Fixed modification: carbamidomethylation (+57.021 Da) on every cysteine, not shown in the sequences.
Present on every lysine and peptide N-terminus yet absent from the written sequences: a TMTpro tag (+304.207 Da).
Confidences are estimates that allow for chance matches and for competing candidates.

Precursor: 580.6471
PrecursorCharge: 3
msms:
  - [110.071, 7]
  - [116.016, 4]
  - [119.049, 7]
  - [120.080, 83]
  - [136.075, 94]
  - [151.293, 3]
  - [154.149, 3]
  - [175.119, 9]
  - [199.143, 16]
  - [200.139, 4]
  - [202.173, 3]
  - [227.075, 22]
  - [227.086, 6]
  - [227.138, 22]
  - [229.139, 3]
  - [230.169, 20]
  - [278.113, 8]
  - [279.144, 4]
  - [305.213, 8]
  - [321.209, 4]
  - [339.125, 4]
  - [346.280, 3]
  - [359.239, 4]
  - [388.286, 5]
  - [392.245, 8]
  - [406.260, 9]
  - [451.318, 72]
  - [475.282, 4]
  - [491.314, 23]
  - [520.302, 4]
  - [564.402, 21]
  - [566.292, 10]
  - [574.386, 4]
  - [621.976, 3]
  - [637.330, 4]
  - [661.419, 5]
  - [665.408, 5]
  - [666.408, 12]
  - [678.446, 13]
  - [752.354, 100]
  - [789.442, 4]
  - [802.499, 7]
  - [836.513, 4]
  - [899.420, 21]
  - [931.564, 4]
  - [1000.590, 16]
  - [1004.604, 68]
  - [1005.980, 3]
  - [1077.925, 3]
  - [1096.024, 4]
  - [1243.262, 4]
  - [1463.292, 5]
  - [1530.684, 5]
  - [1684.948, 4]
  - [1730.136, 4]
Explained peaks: 451.318 is y1 | 564.402 is y2 | 678.446 is y3 | 406.260 is b1 | 566.292 is b2 | 637.330 is b3 | 752.354 is b4 | 899.420 is b5 | 661.419 is y3-17 | 278.113 is internal YN | 120.080 is immonium F | 136.075 is immonium Y | 305.213 is tag ion
Sequences that fit:
- TCADFYNIK (99%)
Modified residues: only the fixed ones
Elemental formula: C66[13C]14H124N14[15N]4O22S
Calculated monoisotopic mass: 1738.9209 Da
Error: -0.8 ppm
Share of listed intensity explained: 56%
Backbone bonds with an ion: 8 of 8
Stretches of unproven order: none

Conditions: The peptides result from digestion with trypsin. Instrument used: Orbitrap Exploris 480. Fragment m/z values are singly charged equivalents where a charge could be assigned, and as recorded otherwise.